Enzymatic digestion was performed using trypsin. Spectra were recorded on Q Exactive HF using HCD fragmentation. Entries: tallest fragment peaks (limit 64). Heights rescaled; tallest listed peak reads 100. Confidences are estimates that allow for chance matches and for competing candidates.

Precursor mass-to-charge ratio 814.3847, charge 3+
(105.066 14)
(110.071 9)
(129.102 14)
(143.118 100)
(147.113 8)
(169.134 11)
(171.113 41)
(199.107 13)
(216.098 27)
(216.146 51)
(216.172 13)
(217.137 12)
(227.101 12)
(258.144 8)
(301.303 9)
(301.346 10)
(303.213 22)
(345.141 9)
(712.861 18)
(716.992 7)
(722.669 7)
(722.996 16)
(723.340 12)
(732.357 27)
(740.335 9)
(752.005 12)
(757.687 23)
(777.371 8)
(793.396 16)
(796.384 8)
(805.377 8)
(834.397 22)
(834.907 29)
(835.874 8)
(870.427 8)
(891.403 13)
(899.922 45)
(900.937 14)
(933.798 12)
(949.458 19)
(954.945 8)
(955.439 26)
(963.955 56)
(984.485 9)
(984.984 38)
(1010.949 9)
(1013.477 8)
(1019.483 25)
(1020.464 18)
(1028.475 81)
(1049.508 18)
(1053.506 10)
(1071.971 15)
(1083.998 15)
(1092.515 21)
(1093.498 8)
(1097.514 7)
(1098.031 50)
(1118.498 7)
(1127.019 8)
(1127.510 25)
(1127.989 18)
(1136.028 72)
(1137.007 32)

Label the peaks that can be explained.
  147.113 y1+ +K
  303.213 y2+ +R
  712.861 y11++
  834.397 y13++ +NE
  899.922 y14++ +M
  963.955 y15++ +Q
  1028.475 y16++ +E
  1092.515 y17++ +Q
  1136.028 y18++ +S
  757.687 y18+++
  171.113 b2+ +GI
  258.144 b3+ +S
  129.102 y1-H2O+
  891.403 y14-NH3++
  954.945 y15-H2O++
  955.439 y15-NH3++
  1083.998 y17-NH3++
  1127.019 y18-H2O++
  1127.510 y18-NH3++
  143.118 a2+
  216.098 int(SQ)
  345.141 int(SQE)
  110.071 imm H

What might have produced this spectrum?
#1 GISQEQMNEFRASFNHFDRK (99%)